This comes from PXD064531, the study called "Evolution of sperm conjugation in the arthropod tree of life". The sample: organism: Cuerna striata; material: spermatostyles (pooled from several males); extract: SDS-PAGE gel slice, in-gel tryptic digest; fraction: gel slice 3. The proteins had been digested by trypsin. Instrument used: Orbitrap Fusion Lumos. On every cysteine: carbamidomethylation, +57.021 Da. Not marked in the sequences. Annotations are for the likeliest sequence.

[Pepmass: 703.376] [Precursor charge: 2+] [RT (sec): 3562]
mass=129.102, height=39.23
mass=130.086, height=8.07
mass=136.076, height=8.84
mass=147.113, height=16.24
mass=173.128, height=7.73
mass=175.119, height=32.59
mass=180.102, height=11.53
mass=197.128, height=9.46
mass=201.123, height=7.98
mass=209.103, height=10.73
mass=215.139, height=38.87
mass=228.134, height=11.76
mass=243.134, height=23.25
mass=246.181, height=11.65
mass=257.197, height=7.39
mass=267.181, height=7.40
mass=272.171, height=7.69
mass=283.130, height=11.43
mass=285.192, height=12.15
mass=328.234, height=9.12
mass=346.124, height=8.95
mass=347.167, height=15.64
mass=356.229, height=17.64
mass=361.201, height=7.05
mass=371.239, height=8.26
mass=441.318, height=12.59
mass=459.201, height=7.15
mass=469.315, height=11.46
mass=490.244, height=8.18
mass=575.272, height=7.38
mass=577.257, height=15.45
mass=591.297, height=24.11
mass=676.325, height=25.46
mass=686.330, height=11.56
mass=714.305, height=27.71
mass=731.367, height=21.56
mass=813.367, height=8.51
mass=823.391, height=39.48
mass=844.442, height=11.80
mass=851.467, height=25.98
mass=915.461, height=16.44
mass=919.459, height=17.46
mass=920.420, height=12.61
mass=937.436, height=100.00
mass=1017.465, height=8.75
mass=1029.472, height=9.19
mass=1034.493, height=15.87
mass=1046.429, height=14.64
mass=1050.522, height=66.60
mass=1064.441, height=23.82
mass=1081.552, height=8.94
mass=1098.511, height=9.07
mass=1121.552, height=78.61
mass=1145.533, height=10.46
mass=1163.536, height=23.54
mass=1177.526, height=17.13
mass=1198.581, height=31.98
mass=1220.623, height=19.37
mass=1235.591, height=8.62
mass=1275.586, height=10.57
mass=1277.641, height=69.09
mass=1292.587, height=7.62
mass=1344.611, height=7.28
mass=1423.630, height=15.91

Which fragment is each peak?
[(175.119, "y1 +R"), (347.167, "y3 +GD"), (577.257, "y5 +TE"), (676.325, "y6 +V"), (823.391, "y7 +F"), (937.436, "y8 +N"), (1050.522, "y9 +I"), (1121.552, "y10 +A"), (1220.623, "y11 +V"), (1277.641, "y12 +G"), (285.192, "b3 +KGV"), (356.229, "b4 +A"), (469.315, "b5 +I"), (267.181, "b3-H2O"), (257.197, "a3"), (328.234, "a4"), (441.318, "a5"), (173.128, "int(VT-CO)"), (201.123, "int(VT)"), (228.134, "int(IN)")]

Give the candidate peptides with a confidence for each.
  KGVAINFVTEGDR (prob. 99%)